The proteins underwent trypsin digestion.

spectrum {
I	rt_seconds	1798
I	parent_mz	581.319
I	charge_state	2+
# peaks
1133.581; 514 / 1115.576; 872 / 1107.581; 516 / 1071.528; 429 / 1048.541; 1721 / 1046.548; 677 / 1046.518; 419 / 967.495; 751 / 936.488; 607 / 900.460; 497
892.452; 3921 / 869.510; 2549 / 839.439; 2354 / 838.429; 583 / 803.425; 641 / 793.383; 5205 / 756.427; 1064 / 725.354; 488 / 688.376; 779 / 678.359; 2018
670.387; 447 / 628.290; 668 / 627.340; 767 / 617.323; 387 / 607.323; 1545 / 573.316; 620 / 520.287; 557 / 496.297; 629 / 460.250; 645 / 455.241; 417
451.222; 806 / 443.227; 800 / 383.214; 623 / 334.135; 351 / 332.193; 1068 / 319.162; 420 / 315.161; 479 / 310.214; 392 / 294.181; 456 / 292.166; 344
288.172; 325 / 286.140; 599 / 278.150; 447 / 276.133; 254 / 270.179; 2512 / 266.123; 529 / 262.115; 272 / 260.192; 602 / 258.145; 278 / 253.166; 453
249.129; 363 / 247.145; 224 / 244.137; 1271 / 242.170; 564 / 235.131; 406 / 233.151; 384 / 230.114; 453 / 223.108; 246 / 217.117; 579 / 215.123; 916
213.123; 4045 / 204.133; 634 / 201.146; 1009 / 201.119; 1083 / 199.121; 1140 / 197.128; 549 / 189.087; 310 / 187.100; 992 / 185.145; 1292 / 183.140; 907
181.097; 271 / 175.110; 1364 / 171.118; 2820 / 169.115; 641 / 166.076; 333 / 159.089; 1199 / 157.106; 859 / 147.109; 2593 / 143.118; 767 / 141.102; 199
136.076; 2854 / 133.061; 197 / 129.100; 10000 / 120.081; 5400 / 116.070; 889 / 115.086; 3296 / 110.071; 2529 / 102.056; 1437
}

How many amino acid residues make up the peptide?
It has 11 residues.

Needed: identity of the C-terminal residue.
Lysine (K)

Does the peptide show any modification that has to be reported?
No reportable modification.

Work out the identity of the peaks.
204.13: y2+ +GK
332.19: y3+ +Q
460.25: y4+ +Q
607.32: y5+ +F
678.36: y6+ +A
793.38: y7+ +D
892.45: y8+ +V
1048.54: y10+ +GV
270.18: b3+ +LGV
443.23: y4-NH3+
143.12: a2+
286.14: int. VDA
120.08: F immonium

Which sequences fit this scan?
LGVVDAFQQGK
P(correct): 0.99

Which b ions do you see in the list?
b3.

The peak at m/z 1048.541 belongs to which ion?
m/z 1048.541 is due to y10+, that is, the last 10 residues (GVVDAFQQGK), charge 1+.

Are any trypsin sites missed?
The peptide contains none.

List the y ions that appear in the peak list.
y2, y3, y4, y5, y6, y7, y8 and y10.